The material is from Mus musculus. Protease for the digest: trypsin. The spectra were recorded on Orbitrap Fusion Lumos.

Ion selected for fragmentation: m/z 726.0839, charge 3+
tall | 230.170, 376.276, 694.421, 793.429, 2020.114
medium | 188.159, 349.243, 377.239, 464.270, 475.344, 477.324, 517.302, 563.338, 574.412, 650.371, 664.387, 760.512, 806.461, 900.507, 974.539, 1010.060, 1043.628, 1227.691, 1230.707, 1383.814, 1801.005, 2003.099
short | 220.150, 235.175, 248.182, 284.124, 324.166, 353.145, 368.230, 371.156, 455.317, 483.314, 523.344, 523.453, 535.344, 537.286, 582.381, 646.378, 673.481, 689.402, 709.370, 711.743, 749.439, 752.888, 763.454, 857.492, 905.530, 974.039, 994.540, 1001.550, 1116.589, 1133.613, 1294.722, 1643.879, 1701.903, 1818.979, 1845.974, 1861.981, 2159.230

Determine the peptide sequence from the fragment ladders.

The precursor is at m/z 726.0839, its charge is 3+, and its neutral mass is 2175.230 Da.

Reading the y ions from the C-terminus, with water plus a proton (19.018) as the start:
y1 376.276: +357.258 = K(+229.16)
y2 475.344: +99.068 = V
y3 574.412: +99.068 = V
y4 673.481: +99.069 = V
y5 760.512: +87.031 = S
y ion 1043.628: +283.116 = a gap (could be P + W, in either order)
y ion 1383.814: +340.186 = a stretch that the mass alone does not identify
From the end of the y ladder to the whole peptide (MH+): 792.42 = a stretch that the mass alone does not identify

With a proton (1.007) as the starting point, the b ladder from the N-terminus reads:
b1 377.239: +376.232 = F with the terminal +229.16
b2 464.270: +87.031 = S
b3 563.338: +99.068 = V
b4 664.387: +101.049 = T
b5 793.429: +129.042 = E
b ion 1133.613: +340.184 = a stretch that the mass alone does not identify
b ion 1701.903: +568.290 = a stretch that the mass alone does not identify
From the final b ion to the whole peptide (MH+ minus water): 456.32 = a gap (could be K(+229.16) + V, in either order)

That gives (+229.16)-FSVTE{340.184}{283.116}SVVVK(+229.16); these steps do not settle the rest.

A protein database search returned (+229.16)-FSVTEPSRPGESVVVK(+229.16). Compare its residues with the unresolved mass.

340.184: PSR, 340.186 by calculation
283.116: PGE, 283.117 by calculation
Peptide mass: 2175.231 Da (calculated).

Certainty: 99%
Peak identities: 376.276 = y1, 475.344 = y2, 574.412 = y3, 673.481 = y4, 760.512 = y5, 1043.628 = y8, 1383.814 = y11, 900.507 = y15++, 377.239 = b1, 464.270 = b2, 563.338 = b3, 664.387 = b4, 793.429 = b5, 1133.613 = b8, 1701.903 = b14, 646.378 = b4-H2O, 1116.589 = b8-NH3, 349.243 = a1, 535.344 = a3, 284.124 = internal PGE, 371.156 = internal PGES, 230.170 = whole tag